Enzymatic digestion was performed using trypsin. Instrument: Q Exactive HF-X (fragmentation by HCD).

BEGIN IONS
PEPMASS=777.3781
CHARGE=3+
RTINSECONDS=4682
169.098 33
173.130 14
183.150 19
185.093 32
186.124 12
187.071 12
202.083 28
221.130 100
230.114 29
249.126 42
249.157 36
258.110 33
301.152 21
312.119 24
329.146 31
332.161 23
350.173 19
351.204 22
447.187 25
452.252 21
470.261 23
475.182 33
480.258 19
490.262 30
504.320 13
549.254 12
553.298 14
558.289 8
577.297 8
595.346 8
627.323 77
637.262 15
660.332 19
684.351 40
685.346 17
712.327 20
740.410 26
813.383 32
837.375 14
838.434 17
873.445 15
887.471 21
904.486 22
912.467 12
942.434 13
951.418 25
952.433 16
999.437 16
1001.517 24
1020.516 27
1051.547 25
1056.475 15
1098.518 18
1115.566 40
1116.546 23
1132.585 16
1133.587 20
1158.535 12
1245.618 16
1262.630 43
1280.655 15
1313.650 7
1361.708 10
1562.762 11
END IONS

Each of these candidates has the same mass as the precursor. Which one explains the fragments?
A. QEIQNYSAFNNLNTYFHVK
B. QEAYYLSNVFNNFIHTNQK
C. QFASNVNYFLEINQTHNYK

It's B: QEAYYLSNVFNNFIHTNQK. Matching b and y ions: 1 for A, 13 for B and 0 for C.

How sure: firm, 99%
Assigned peaks:
- 490.262: y4
- 627.323: y5
- 740.410: y6
- 887.471: y7
- 1001.517: y8
- 1115.566: y9
- 558.289: y9++
- 1262.630: y10
- 1361.708: y11
- 1562.762: y13
- 838.434: y14++
- 258.110: b2
- 329.146: b3
- 1098.518: y9-NH3
- 1245.618: y10-NH3
- 312.119: b3-NH3
- 475.182: b4-NH3
- 637.262: b5-H2O
- 837.375: b7-H2O
- 951.418: b8-H2O
- 230.114: a2
- 301.152: a3